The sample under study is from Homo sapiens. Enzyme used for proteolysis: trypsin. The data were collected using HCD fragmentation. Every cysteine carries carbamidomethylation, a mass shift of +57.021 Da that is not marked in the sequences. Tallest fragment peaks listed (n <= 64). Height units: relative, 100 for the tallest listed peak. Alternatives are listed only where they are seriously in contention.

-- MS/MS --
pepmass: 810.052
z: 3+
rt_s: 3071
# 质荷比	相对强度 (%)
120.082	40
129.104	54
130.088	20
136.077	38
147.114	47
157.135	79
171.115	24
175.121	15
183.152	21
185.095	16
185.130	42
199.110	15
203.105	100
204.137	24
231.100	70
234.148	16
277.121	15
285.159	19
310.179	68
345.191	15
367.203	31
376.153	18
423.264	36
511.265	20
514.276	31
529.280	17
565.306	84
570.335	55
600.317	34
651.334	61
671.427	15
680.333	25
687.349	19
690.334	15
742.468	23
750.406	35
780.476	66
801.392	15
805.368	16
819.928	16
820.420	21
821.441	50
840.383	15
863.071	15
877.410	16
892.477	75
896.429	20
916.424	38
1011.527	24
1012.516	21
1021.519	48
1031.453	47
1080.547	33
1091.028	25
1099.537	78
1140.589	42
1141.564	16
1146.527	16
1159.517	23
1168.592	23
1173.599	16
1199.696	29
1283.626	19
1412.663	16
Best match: TEGNEQMKVENFEAAVHFYGK [very high, 99%]
Molecular formula: C107H158N28O35S
Calculated mass: 2427.1165 Da
Bond coverage: 13 of 20
Species: Homo sapiens
Neutral mass: 2427.134 Da
Order not fixed by the main ion series: T1-E2, G3-M7, K8-E10
Peak annotations: {"immonium F": 120.082, "y1-H2O": 129.104, "y1-NH3": 130.088, "immonium Y": 136.077, "y1": 147.114, "int. AV": 171.115, "a2": 203.105, "y2": 204.137, "b2": 231.100, "int. FE": 277.121, "y3": 367.203, "y9(2+)": 511.265, "y4": 514.276, "y5": 651.334, "y6": 750.406, "y14(2+)": 819.928, "y7": 821.441, "y8": 892.477, "y9": 1021.519, "y19-NH3(2+)": 1091.028, "y19(2+)": 1099.537, "b10": 1146.527, "y10": 1168.592}